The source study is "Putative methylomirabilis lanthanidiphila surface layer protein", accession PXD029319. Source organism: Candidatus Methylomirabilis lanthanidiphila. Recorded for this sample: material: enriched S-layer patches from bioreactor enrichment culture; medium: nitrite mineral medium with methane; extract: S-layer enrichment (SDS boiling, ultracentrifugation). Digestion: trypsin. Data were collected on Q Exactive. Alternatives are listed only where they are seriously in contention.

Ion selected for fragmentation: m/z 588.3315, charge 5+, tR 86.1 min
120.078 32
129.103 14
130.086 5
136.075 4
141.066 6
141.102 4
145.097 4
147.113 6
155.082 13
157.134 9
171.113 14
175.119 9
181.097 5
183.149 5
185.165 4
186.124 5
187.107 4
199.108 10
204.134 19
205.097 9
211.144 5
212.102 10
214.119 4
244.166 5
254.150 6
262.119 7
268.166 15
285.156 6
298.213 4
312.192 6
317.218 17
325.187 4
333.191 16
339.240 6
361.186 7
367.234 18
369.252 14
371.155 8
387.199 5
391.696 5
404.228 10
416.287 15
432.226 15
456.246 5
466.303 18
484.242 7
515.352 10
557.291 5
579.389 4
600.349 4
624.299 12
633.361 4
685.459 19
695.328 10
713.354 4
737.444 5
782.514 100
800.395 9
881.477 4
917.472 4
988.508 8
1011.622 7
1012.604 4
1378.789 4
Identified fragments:
147.113,y1
204.134,y2
317.218,y3
416.287,y4
515.352,y5
685.459,y7
782.514,y8
1011.622,y11
205.097,b2
262.119,b3
361.186,b4
432.226,b5
917.472,b10
988.508,b11
129.103,y1-H2O
130.086,y1-NH3
186.124,y2-H2O
187.107,y2-NH3
800.395,b9-H2O
333.191,a4
404.228,a5
155.082,int PG
171.113,int VA
181.097,int PT-H2O
183.149,int LP-CO
199.108,int PT
211.144,int LP
214.119,int GGV
268.166,int VAP
285.156,int GGVA
312.192,int LPT
325.187,int GVAP
367.234,int PGLV
369.252,int GLVV
371.155,int PTDG
466.303,int PGLVV
484.242,int PTDGI
557.291,int PTTSVA
579.389,int PGLVVI
Candidate: FGGVAPTTSVALGTALPTDGIGTAPGLVVIGK
Match confidence: 0.90
Formula: C133H221N33O41 | Theoretical neutral mass: 2936.6223 Da | Matched intensity: 73% | Bonds covered: 14 of 31 | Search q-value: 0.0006 | Protein: IPTL-CTERM protein sorting domain-containing protein (MELA_00855, A0A564ZIL9) | Location: 174-205 | Species: Candidatus Methylomirabilis | Measured neutral mass: 2936.621 Da